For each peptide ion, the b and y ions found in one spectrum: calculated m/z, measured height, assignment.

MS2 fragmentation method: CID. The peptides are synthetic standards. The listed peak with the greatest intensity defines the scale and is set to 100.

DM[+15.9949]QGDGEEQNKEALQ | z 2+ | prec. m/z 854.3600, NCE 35
1561.643 12 [b14]
1448.559 20 [b13]
1445.650 1 [y13]
1377.522 8 [b12]
1317.592 6 [y12]
1260.570 3 [y11]
1248.480 7 [b11]
1145.543 10 [y10]
1120.385 9 [b10]
1088.522 2 [y9]
1006.342 7 [b9]
959.479 7 [y8]
878.283 6 [b8]
830.437 6 [y7]
796.846 8 [y14^2+]
781.325 100 [b14^2+]
749.241 13 [b7]
724.783 29 [b13^2+]
723.329 13 [y13^2+]
702.378 8 [y6]
689.265 2 [b12^2+]
659.299 1 [y12^2+]
630.789 1 [y11^2+]
624.743 1 [b11^2+]
620.198 1 [b6]
588.335 5 [y5]
573.275 1 [y10^2+]
563.177 7 [b5]
480.243 1 [y8^2+]
460.240 1 [y4]
448.150 2 [b4]
391.128 3 [b3]
331.198 2 [y3]
263.070 1 [b2]
260.160 4 [y2]

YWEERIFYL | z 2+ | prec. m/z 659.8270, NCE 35
1187.552 11 [b8]
1155.583 3 [y8]
1024.489 100 [b7]
969.504 67 [y7]
877.420 36 [b6]
840.461 19 [y6]
764.336 14 [b5]
711.419 8 [y5]
608.235 5 [b4]
594.280 67 [b8^2+]
578.295 6 [y8^2+]
555.318 6 [y4]
512.748 15 [b7^2+]
485.256 1 [y7^2+]
479.193 7 [b3]
442.234 11 [y3]
439.214 1 [b6^2+]
382.672 1 [b5^2+]
356.213 1 [y5^2+]
350.150 34 [b2]
295.165 62 [y2]

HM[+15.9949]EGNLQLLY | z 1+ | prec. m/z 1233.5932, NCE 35
1096.534 7 [y9]
1052.519 100 [b9]
949.499 6 [y8]
939.435 34 [b8]
826.351 20 [b7]
820.456 1 [y7]
763.435 1 [y6]
698.293 10 [b6]
649.392 1 [y5]
585.209 3 [b5]
536.308 1 [y4]
471.166 1 [b4]
414.144 1 [b3]
408.249 1 [y3]

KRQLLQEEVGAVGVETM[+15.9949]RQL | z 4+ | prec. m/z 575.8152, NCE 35
1252.701 1 [b11]
1181.664 1 [b10]
1124.642 1 [b9]
1119.583 1 [y10]
1086.576 1 [y19^2+]
1048.546 1 [y9]
1025.574 1 [b8]
1008.525 1 [y18^2+]
949.477 2 [y8]
944.496 1 [y17^2+]
896.531 1 [b7]
892.456 1 [y7]
869.478 5 [b16^2+]
831.412 1 [y15^2+]
818.954 26 [b15^2+]
793.387 14 [y6]
767.489 2 [b6]
767.383 2 [y14^2+]
754.433 51 [b14^2+]
724.720 57 [y19^3+]
723.720 55 [b19^3+]
704.899 100 [b13^2+]
681.034 18 [b18^3+]
676.388 38 [b12^2+]
664.345 21 [y5]
639.430 1 [b5]
638.340 1 [y12^2+]
626.854 15 [b11^2+]
591.336 2 [b10^2+]
563.297 13 [y4]
562.825 9 [b9^2+]
560.295 16 [y10^2+]
546.305 12 [b15^3+]
526.346 4 [b4]
513.291 5 [b8^2+]
503.291 1 [b14^3+]
475.242 6 [y8^2+]
451.261 4 [b12^3+]
448.769 1 [b7^2+]
446.731 3 [y7^2+]
418.238 3 [b11^3+]
416.262 8 [y3]
413.262 1 [b3]
397.197 6 [y6^2+]
394.559 1 [b10^3+]
384.248 2 [b6^2+]
342.529 1 [b8^3+]
332.676 7 [y5^2+]
320.219 1 [b5^2+]
299.515 1 [b7^3+]
285.203 1 [b2]
282.152 1 [y4^2+]
260.160 1 [y2]
256.501 1 [b6^3+]
213.815 1 [b5^3+]
207.135 1 [b3^2+]
176.120 1 [b4^3+]

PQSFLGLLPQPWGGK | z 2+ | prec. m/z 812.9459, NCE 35
1527.832 1 [y14]
1478.779 1 [b14]
1421.758 2 [b13]
1399.773 15 [y13]
1364.736 4 [b12]
1312.741 5 [y12]
1178.657 1 [b11]
1165.673 17 [y11]
1081.604 15 [b10]
1052.589 47 [y10]
995.567 11 [y9]
953.545 1 [b9]
882.483 44 [y8]
856.493 31 [b8]
769.399 100 [y7]
764.420 1 [y14^2+]
743.409 18 [b7]
700.390 1 [y13^2+]
672.346 2 [y6]
630.325 3 [b6]
583.340 1 [y11^2+]
573.303 8 [b5]
544.288 28 [y5]
498.287 1 [y9^2+]
460.219 4 [b4]
447.235 1 [y4]
441.745 1 [y8^2+]
385.203 1 [y7^2+]
313.151 6 [b3]
261.156 3 [y3]
226.119 1 [b2]

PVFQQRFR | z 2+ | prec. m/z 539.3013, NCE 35
980.542 12 [y7]
903.484 83 [b7]
881.474 22 [y6]
756.415 48 [b6]
734.406 25 [y5]
606.347 18 [y4]
600.314 21 [b5]
490.775 58 [y7^2+]
478.288 32 [y3]
472.255 32 [b4]
452.245 38 [b7^2+]
441.241 100 [y6^2+]
378.711 19 [b6^2+]
367.706 10 [y5^2+]
344.197 28 [b3]
322.187 56 [y2]
197.128 57 [b2]
175.119 43 [y1]

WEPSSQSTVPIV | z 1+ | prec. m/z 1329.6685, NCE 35
1212.589 12 [b11]
1143.589 1 [y11]
1099.505 1 [b10]
1014.547 14 [y10]
1002.453 100 [b9]
917.494 1 [y9]
903.384 4 [b8]
830.462 1 [y8]
802.337 2 [b7]
743.430 1 [y7]
715.305 3 [b6]
615.371 1 [y6]
587.246 1 [b5]
528.339 1 [y5]
500.214 1 [b4]
427.292 1 [y4]
413.182 1 [b3]

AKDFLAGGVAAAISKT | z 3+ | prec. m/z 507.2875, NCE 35
1272.695 1 [b14]
1185.663 1 [b13]
1072.579 1 [b12]
1058.620 1 [y12]
1001.541 1 [b11]
945.536 1 [y11]
930.504 1 [b10]
874.499 1 [y10]
859.467 2 [b9]
817.478 1 [y9]
760.456 1 [y8]
760.399 1 [b8]
703.377 2 [b7]
700.898 100 [b15^2+]
661.388 1 [y7]
646.356 2 [b6]
636.851 7 [b14^2+]
593.335 4 [b13^2+]
590.351 1 [y6]
575.319 1 [b5]
536.793 3 [b12^2+]
519.314 1 [y5]
501.274 9 [b11^2+]
473.272 1 [y11^2+]
465.756 4 [b10^2+]
448.277 2 [y4]
437.753 1 [y10^2+]
430.237 11 [b9^2+]
409.243 1 [y9^2+]
380.732 1 [y8^2+]
380.703 1 [b8^2+]
352.192 1 [b7^2+]
335.193 1 [y3]
331.198 1 [y7^2+]
323.682 1 [b6^2+]
315.166 1 [b3]
295.679 1 [y6^2+]
288.163 1 [b5^2+]
260.160 1 [y5^2+]
248.160 1 [y2]
224.642 1 [y4^2+]
200.139 1 [b2]
168.100 1 [y3^2+]